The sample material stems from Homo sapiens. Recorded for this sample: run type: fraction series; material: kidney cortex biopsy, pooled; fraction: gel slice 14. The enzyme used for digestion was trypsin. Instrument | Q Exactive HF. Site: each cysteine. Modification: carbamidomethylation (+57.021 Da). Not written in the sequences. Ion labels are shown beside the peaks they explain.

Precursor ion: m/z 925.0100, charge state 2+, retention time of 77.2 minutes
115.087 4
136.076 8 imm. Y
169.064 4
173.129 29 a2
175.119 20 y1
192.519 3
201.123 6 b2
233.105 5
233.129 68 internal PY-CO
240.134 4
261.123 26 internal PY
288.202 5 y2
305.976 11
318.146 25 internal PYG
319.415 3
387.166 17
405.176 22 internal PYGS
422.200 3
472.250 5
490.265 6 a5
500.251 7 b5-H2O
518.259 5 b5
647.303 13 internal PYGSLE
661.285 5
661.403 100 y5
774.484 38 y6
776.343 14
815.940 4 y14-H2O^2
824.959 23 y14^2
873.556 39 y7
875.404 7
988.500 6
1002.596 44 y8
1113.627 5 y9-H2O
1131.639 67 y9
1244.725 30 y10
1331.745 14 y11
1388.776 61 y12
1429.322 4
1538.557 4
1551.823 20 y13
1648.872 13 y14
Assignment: SIPYGSLEEVIPYLIR - secure
Modified residues: none; Monoisotopic mass: 1848.0033 Da; Mass error: +1.2 ppm; Share of listed intensity explained: 88%; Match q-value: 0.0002; Organism: Homo sapiens; Precursor neutral mass: 1848.005 Da; Order not shown by the fragments: S1-I2, P12-L14